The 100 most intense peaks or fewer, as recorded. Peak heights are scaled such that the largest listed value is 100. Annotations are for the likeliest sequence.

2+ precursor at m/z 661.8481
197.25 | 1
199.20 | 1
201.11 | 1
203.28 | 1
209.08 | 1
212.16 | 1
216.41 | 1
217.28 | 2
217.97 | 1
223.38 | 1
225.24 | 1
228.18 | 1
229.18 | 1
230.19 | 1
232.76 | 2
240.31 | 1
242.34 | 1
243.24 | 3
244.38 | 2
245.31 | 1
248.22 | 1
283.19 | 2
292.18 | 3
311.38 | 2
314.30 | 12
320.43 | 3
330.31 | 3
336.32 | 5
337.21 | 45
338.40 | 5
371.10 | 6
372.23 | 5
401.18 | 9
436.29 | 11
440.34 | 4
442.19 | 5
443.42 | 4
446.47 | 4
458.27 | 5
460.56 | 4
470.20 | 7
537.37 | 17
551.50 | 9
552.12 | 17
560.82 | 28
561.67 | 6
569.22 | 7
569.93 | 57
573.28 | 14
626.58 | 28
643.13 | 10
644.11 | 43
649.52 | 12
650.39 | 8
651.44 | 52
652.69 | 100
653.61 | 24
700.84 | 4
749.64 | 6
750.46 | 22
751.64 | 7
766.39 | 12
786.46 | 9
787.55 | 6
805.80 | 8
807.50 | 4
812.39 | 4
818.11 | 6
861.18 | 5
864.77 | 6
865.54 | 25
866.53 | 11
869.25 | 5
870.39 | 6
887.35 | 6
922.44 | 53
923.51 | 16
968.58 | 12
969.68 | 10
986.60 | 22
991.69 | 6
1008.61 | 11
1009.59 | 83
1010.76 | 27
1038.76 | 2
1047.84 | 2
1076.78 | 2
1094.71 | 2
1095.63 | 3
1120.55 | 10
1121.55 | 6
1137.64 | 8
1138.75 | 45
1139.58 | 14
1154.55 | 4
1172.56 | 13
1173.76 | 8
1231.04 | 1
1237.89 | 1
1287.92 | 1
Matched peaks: y2 337.21, y3 436.29, y4 537.37, y5 651.44, y6 750.46, y7 865.54, y8 922.44, y9 1009.59, y10 1138.75, y10^2 569.93, y11^2 626.58, b3 314.30, b4 401.18, b5 458.27, b6 573.28, b8 786.46, b9 887.35, b10 986.60, b11 1172.56, y9-H2O 991.69, y10-H2O 1120.55, y10-H2O^2 560.82, b5-H2O 440.34, b9-NH3 870.39, b10-H2O 968.58, b11-H2O 1154.55, prec-H2O^2 652.69, y6 13C 751.64, b8 13C 787.55, y7 13C 866.53, y8 13C 923.51, y9 13C 1010.76, y10 13C 1139.58, b11 13C 1173.76
Sequence: ALESGDVNTVWK(+4) (prob. 0.99)
Mods: a SILAC label on K12
Chemical formula: C58H87[2H]4N15O20
Calculated monoisotopic mass: 1321.6816 Da
Mass error: +0.0 ppm
Share of listed intensity explained: 71%
From protein: Ras GTPase-activating-like protein IQGAP1 (IQGAP1, P46940)
Protein positions: 466-477

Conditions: The sample was prepared from Homo sapiens. Sample details: strain: Flp-In T-REx 293; material: cells; time: 3 h induction. Protein digestion was performed with trypsin. Note that the instrument was LTQ Orbitrap Elite. The fragment scans are low resolution (about ±0.5 m/z).